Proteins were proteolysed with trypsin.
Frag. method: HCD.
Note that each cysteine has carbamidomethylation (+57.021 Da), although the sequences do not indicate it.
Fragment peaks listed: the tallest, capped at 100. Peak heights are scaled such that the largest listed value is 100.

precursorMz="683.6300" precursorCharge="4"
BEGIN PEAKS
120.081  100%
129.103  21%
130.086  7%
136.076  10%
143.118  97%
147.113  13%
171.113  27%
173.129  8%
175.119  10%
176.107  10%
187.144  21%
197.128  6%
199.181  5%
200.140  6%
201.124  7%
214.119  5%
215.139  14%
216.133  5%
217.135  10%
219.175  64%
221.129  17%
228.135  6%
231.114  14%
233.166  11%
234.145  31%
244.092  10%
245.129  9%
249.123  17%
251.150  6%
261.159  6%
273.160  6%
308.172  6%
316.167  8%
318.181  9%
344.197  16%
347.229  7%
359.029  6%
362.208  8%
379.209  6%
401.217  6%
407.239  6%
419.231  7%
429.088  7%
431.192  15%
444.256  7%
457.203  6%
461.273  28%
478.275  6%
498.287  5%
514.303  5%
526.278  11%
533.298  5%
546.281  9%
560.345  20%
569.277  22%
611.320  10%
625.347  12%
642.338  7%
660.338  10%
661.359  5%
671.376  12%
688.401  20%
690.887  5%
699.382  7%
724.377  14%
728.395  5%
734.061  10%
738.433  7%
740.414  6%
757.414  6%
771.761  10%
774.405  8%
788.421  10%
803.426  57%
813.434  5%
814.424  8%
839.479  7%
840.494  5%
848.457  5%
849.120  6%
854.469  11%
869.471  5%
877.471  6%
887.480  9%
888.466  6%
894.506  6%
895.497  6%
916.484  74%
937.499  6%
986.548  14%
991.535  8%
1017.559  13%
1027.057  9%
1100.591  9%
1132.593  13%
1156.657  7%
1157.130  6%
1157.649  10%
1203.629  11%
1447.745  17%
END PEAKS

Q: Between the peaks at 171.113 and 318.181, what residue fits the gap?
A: Spacing 147.068 -> phenylalanine (F), residue mass 147.068.

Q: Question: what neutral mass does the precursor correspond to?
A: Applying (m/z − 1.00728) × 4 yields 2730.491 Da.

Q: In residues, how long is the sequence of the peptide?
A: Residue count: 25.

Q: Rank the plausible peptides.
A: GLFTLFAGHLVKPFADTLN[Deamidated]QVNISK
Certainty: highly likely
Lower-ranked matches: -

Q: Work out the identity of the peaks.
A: 120.081: Imm-F | 129.103: y1-H2O | 130.086: y1-NH3 | 143.118: a2 | 147.113: y1 | 171.113: b2 | 173.129: internal IS-CO | 187.144: internal TL-CO | 197.128: internal TL-H2O | 200.140: internal QV-CO | 201.124: internal IS | 214.119: internal VN | 215.139: internal TL | 216.133: y2-H2O | 217.135: internal PF-CO | 221.129: internal FT-CO | 228.135: internal QV | 231.114: internal FT-H2O | 233.166: internal LF-CO | 234.145: y2 | 244.092: internal N[Deamidated]Q | 245.129: internal PF | 249.123: internal FT | 251.150: internal HL | 261.159: internal LF | 308.172: internal GHL | 316.167: internal PFA | 318.181: b3 | 344.197: internal LFT-H2O | 347.229: y3 | 362.208: internal LFT | 379.209: internal AGHL | 401.217: b4-H2O | 407.239: internal GHLV | 419.231: b4 | 431.192: internal PFAD | 457.203: internal N[Deamidated]QVN | 461.273: y4 | 514.303: b5-H2O | 560.345: y5 | 661.359: y18+++ | 671.376: y6-NH3 | 688.401: y6 | 724.377: y13++ | 734.061: y20+++ | 771.761: y21+++ | 788.421: y14++ | 803.426: y7 | 854.469: y23+++ | 894.506: y16++ | 991.535: y18++ | 1017.559: y9 | 1027.057: y19++ | 1100.591: y20++ | 1132.593: y10 | 1156.657: b11 | 1157.130: y21++ | 1203.629: y11 | 1447.745: y13

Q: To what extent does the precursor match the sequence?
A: Theoretical m/z = 683.6259, thus error = +6.0 ppm.

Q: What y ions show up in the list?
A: y1, y2, y3, y4, y5, y6, y7, y9, y10, y11, y13, y14, y16, y18, y19, y20, y21 and y23.

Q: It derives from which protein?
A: HEAT repeat-containing protein 1 (HEATR1, Q9H583), residues 1949 to 1973.

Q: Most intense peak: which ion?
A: The annotation at m/z 120.081 is Imm-F, which stands for the immonium ion of phenylalanine.